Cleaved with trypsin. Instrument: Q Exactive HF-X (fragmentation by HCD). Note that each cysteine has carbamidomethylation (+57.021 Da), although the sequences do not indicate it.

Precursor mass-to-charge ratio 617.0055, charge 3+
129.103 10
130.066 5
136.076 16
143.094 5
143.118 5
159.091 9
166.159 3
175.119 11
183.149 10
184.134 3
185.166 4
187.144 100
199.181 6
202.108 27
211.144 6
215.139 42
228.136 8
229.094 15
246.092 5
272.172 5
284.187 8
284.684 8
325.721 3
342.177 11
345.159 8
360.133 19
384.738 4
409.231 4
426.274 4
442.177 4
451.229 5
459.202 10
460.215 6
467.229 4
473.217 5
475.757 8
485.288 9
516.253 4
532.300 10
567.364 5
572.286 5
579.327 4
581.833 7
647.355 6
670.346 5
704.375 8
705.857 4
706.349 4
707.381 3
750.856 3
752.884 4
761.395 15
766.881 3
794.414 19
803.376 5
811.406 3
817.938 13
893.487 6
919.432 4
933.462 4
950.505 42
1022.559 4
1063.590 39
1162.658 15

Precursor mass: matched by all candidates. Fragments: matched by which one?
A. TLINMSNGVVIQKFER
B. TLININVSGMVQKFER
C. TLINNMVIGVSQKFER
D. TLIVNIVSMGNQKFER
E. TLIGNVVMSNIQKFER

C: TLINNMVIGVSQKFER.

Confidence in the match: firm, 99%
Peak identities: a2 187.144; y8 950.505; b2 215.139; y9 1063.590; y6 794.414; int NNM 360.133; y13++ 761.395; int NN 229.094; y10 1162.658; y14++ 817.938; int INN 342.177; y1 175.119; y9++ 532.300; int NNMV 459.202; y12++ 704.375; int IN 228.136; y8++ 475.757; int NMV 345.159; y10++ 581.833; y11++ 647.355; y7 893.487; y3 451.229; int NM 246.092; int INNM 473.217; y13-NH3++ 752.884; y4 579.327; y5 707.381